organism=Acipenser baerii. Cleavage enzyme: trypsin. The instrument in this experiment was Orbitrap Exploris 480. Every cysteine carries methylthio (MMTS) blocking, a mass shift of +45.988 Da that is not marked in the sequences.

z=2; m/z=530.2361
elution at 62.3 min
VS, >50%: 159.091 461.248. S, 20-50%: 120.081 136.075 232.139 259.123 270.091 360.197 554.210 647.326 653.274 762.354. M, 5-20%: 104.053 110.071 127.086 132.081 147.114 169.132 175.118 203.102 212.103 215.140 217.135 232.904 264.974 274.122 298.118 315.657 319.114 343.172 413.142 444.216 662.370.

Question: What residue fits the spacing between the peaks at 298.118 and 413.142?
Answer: Gap 115.024: aspartate (D), residue mass 115.027.

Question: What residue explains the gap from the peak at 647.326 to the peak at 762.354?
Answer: Observed 115.028, residue mass 115.027, matched to aspartate (D).

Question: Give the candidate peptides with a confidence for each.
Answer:
1) [-17.0265]-QWDWTQGR (secure)

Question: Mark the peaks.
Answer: imm W 159.09; y1 175.12; y2 232.14; b2 298.12; y5-NH3²⁺ 315.66; y3-NH3 343.17; y3 360.20; b3 413.14; y4-NH3 444.22; y4 461.25; y5 647.33; y6 762.35

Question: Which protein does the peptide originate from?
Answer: Large ribosomal subunit protein uL22 (EOD39_7273, A0A444U7E5, Acipenser ruthenus), residues 75 to 82; it is shared, with other genes numbering 1.